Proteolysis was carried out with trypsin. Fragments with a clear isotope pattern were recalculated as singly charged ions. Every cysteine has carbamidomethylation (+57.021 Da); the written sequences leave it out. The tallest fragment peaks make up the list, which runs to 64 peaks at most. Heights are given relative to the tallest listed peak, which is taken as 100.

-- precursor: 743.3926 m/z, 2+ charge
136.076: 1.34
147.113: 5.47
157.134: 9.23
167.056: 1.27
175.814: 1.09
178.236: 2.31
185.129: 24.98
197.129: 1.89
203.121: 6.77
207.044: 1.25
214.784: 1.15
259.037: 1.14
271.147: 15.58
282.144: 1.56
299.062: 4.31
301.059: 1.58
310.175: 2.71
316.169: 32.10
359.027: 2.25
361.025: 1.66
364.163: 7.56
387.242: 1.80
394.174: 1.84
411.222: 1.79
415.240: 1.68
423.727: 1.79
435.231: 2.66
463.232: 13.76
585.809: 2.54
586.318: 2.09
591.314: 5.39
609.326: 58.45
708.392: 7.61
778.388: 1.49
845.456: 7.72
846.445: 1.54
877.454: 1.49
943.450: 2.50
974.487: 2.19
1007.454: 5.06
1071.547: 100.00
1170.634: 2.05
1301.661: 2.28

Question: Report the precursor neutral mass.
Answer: 1484.771 Da, from (m/z − 1.00728) × 2.

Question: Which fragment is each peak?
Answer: y1 at 147.11, y2 at 310.18, y3 at 411.22, y5 at 609.33, y6 at 708.39, y7 at 845.46, y8 at 974.49, y9 at 1071.55, y10 at 1170.63, y10++ at 585.81, y11 at 1301.66, b2 at 185.13, b3 at 316.17, b4 at 415.24, b7 at 778.39, b8 at 877.45, y5-H2O at 591.31, a2 at 157.13, a4 at 387.24, int VP at 197.13, int PEH at 364.16, int VPEH at 463.23, imm. Y at 136.08

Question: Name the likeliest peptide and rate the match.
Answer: ALMVPEHVPTTYK, probability 0.99

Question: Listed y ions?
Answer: y1, y2, y3, y5, y6, y7, y8, y9, y10 and y11.

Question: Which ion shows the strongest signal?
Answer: m/z: 1071.547 | Ion: y9 | Description: the last 9 residues (PEHVPTTYK), charge 1+

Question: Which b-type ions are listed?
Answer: b2, b3, b4, b7 and b8.

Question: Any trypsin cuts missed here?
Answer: Missed cleavages: none.